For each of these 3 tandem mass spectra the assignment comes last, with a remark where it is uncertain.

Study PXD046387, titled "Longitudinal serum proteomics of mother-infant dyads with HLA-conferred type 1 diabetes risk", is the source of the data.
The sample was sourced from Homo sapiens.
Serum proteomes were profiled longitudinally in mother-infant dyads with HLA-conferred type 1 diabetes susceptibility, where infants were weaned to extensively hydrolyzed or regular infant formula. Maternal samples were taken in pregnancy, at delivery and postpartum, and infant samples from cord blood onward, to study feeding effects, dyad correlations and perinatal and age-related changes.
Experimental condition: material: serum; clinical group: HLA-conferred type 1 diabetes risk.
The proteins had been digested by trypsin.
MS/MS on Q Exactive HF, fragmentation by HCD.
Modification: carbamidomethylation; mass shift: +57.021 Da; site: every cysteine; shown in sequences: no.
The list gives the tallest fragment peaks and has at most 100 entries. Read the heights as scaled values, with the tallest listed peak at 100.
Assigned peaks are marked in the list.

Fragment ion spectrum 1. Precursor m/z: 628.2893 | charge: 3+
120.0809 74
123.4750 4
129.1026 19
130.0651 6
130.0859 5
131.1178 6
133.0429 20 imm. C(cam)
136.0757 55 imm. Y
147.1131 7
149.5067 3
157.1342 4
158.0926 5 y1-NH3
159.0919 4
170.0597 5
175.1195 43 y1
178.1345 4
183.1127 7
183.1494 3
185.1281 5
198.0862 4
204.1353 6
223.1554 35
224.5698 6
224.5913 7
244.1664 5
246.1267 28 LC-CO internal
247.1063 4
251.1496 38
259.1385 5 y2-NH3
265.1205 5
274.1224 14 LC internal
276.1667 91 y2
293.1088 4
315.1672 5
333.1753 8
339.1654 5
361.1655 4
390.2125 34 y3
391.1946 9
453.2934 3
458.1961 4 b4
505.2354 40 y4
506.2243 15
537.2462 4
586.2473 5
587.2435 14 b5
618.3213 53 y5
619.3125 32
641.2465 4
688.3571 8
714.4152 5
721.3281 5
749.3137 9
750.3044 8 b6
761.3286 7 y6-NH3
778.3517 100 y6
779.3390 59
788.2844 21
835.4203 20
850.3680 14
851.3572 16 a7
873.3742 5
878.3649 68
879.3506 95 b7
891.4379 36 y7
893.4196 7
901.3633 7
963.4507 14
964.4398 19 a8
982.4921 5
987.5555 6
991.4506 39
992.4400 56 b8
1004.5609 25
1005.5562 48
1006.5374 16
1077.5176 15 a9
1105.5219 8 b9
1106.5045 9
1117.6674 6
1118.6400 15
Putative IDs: {"ADRDQ[Deamidated]YELLCLDNTR": "confident"}
Calculated mass: 1881.8527 Da | Backbone bonds with an ion: 11 of 14 | Taxon: Homo sapiens

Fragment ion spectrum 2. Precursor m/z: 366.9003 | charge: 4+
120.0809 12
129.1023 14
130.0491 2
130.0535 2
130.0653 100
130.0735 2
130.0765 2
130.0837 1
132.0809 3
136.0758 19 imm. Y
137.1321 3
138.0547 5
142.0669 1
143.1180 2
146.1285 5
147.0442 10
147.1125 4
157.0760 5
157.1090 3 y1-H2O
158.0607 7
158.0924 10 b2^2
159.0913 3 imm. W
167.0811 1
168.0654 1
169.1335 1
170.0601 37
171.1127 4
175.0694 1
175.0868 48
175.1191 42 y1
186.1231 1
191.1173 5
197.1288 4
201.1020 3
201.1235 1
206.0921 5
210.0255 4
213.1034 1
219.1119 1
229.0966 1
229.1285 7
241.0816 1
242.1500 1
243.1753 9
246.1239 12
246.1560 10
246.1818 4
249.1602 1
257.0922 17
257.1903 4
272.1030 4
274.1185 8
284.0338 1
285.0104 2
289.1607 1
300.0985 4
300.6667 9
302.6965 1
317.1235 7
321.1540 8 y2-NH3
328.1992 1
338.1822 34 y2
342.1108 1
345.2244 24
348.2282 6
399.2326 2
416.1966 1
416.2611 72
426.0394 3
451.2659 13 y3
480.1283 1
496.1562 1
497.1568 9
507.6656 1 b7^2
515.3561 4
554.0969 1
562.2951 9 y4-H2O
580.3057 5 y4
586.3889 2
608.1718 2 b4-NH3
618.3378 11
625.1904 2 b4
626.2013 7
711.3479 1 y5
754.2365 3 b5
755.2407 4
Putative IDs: {"KWQEEMELYR + an iron(III) ion in place of three protons (+52.911 Da) (site open)": "fairly confident"}
Taxon: Homo sapiens

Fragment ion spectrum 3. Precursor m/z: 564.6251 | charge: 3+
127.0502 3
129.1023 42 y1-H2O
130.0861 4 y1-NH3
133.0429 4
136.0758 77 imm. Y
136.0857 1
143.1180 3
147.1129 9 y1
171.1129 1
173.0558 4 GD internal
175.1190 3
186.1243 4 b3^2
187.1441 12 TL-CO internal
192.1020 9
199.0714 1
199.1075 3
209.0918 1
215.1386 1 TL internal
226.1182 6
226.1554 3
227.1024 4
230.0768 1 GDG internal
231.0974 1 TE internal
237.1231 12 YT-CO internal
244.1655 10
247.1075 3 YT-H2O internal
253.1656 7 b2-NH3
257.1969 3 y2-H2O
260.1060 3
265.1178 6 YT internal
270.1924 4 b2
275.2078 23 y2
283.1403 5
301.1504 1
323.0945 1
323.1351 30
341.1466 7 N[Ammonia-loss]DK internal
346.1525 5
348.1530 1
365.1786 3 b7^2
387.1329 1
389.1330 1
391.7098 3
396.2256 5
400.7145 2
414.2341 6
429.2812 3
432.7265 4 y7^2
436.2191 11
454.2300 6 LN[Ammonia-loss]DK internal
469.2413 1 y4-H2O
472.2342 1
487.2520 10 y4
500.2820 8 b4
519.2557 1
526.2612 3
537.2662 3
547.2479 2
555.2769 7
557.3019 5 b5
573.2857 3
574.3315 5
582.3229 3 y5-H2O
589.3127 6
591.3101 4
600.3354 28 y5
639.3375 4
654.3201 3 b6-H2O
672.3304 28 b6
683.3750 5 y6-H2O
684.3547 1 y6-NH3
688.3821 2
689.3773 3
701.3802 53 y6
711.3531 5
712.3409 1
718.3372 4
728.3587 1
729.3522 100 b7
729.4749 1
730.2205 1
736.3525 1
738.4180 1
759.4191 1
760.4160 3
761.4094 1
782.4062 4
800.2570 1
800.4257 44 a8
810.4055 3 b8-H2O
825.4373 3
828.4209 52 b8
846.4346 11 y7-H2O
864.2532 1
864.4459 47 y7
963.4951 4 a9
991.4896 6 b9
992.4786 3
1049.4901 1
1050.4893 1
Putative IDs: {"LRTEGDGVYTLN[Ammonia-loss]DKK": "leaning"}